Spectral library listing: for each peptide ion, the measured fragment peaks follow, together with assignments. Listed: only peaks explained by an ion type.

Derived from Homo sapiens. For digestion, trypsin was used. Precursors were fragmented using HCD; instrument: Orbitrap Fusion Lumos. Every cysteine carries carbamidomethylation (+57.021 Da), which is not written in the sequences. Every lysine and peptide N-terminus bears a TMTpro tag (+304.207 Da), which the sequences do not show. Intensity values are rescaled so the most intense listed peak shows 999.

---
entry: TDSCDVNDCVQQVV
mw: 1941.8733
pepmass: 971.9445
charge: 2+
mz_values: [217.155,327.202,329.145,356.193,388.165,390.106,406.263,455.261,521.289,608.321,768.352,883.379,954.453,982.447,1096.490,1211.516,1343.552,1353.533,1371.547,1442.620,1470.615,1598.679]
intensity_values: [63,54,53,151,55,65,82,150,178,153,225,999,53,859,306,523,180,66,477,90,344,104]
label: ["y(2)","y(3)-H2O","int(DVN)","int(VQQ)","int(CVQ)","int(NDC)","b(1)","y(4)-H2O","b(2)","b(3)","b(4)","b(5)","a(6)","b(6)","b(7)","b(8)","a(9)","b(9)-H2O","b(9)","a(10)","b(10)","b(11)"]
Posterior probability: 99%

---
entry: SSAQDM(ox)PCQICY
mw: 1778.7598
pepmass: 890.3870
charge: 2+
mz_values: [182.081,305.214,324.101,342.112,386.149,392.247,402.181,479.279,499.233,550.315,650.378,678.375,775.387,793.401,840.336,876.438,922.425,940.436,1133.520,1197.517,1261.580,1297.577,1325.578,1438.662]
intensity_values: [38,57,141,309,505,67,35,51,83,170,42,159,32,697,47,302,38,999,49,55,84,34,98,36]
label: ["y(1)","intact tag","y(2)-H2O","y(2)","int(PCQ)","b(1)","int(CQI)","b(2)","int(PCQI)","b(3)","a(4)","b(4)","b(5)-H2O","b(5)","y(6)","b(6)-CH4SO","b(6)-H2O","b(6)","b(8)-CH4SO","b(8)","b(9)-CH4SO","a(9)","b(9)","b(10)"]
Posterior probability: 99%

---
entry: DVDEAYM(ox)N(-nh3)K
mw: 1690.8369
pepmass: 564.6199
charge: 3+
mz_values: [136.075,245.076,305.214,311.106,316.190,348.189,420.241,451.320,519.310,531.309,548.336,631.373,634.337,695.372,735.384,745.370,763.379,794.437,806.421,816.406,834.417,858.436,969.485,979.470,997.480]
intensity_values: [999,65,505,48,84,68,253,451,180,30,368,159,612,153,90,31,705,36,122,124,686,34,40,34,86]
label: ["imm(Y)","int(DE)","intact tag","int(YM(ox))","y(3)-CH4SO++","y(3)++","b(1)","y(1)","b(2)","y(2)-NH3","y(2)","y(3)-CH4SO","b(3)","y(3)","a(4)","b(4)-H2O","b(4)","y(4)-CH4SO","a(5)","b(5)-H2O","b(5)","y(4)","a(6)","b(6)-H2O","b(6)"]
Posterior probability: 90%